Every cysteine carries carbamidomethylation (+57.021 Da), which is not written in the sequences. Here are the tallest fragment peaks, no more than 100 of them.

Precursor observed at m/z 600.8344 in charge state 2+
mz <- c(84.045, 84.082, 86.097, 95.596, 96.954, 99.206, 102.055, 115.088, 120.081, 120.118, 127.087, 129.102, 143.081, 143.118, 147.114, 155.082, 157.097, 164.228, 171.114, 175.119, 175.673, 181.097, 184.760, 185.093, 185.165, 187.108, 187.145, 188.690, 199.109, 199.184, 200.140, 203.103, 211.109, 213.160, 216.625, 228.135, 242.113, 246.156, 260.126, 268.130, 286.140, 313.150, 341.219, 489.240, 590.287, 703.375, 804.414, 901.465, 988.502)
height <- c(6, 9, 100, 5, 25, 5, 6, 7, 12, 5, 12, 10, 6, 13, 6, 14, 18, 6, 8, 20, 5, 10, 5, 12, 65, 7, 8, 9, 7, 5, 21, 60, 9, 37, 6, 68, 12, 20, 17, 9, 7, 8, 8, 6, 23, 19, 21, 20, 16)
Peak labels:
- 175.119: y1+
- 246.156: y2+
- 489.240: y4+
- 590.287: y5+
- 703.375: y6+
- 804.414: y7+
- 901.465: y8+
- 988.502: y9+
- 213.160: b2+
- 185.165: a2+
- 157.097: int. SP-CO
- 171.114: int. PT-CO
- 181.097: int. PT-H2O
- 185.093: int. SP
- 187.108: int. VS
- 199.109: int. PT
- 268.130: int. SPT-H2O
- 286.140: int. SPT
- 84.045: imm E-H2O
- 86.097: imm L/I
- 102.055: imm E
ID: LVSPTITNEAR
Match confidence: 0.99
Modifications: none | Formula: C51H89N15O18 | Monoisotopic mass: 1199.6510 Da | Error: +2.7 ppm | Matched intensity: 54% | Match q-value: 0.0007 | Residues the ladder does not order: L1-V2, N8-E9

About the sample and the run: Enzymatic digestion was performed using trypsin. Fragmentation was carried out by HCD.